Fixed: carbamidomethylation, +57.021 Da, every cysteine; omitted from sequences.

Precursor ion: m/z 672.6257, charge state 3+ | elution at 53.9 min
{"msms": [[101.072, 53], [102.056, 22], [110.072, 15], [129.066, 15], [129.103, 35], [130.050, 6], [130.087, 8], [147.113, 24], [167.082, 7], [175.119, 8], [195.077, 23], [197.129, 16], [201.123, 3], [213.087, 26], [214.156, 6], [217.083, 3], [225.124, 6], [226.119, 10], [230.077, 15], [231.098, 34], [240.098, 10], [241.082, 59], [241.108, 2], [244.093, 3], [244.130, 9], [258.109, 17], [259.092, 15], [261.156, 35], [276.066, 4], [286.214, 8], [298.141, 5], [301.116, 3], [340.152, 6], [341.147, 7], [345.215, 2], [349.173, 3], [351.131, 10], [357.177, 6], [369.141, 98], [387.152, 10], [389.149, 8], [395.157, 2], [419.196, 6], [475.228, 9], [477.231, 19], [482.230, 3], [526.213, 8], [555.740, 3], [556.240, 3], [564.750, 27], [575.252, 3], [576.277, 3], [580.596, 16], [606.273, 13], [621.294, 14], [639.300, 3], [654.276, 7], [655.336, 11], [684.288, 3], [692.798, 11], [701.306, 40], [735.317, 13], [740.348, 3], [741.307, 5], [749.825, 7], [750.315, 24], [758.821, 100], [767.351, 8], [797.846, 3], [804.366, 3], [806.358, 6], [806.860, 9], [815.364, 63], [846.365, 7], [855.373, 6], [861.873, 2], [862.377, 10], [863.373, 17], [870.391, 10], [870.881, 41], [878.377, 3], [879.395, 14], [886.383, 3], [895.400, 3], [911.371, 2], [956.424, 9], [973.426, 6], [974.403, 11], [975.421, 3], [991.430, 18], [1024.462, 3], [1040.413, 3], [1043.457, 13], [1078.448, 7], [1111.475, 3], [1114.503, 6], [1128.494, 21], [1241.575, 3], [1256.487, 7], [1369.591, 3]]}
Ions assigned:
y1	147.113
y2	261.156
y4	477.231
y5	606.273
y6	735.317
y7	863.373
y8	991.430
y9	1128.494
y9 2+	564.750
y10	1241.575
y10 2+	621.294
y11 2+	701.306
y12 2+	758.821
y13 2+	815.364
y14 2+	879.395
b2	259.092
b3	387.152
y1-H2O	129.103
y1-NH3	130.087
y2-NH3	244.130
y8-H2O	973.426
y8-NH3	974.403
y9-NH3	1111.475
y9-H2O 2+	555.740
y9-NH3 2+	556.240
y11-NH3 2+	692.798
y12-H2O 2+	749.825
y12-NH3 2+	750.315
y13-H2O 2+	806.358
y13-NH3 2+	806.860
y14-H2O 2+	870.391
y14-NH3 2+	870.881
b2-H2O	241.082
b3-H2O	369.141
b4-H2O	482.230
a1	102.056
a2	231.098
ES internal	217.083
EQ-H2O internal	240.098
EN internal	244.093
EQ internal	258.109
DC internal	276.066
QLD internal	357.177
LDC internal	389.149
imm(Q)	101.072
imm(H)	110.072
Likeliest peptide: EEQLDCLHQQEESENK
Confidence in the match: confident
Calculated mass: 2014.8538 Da | Mass error: +0.7 ppm | Protein: Midasin (MDN1, A0A8V0XG49) | Organism: Gallus gallus | Neutral mass: 2014.855 Da | Residues the ladder does not order: S13-E14

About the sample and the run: Experimental condition: organism: Gallus gallus; fraction: high-pH fraction 7. Protein digestion was performed with trypsin. The instrument in this experiment was Q Exactive; ions were fragmented by HCD.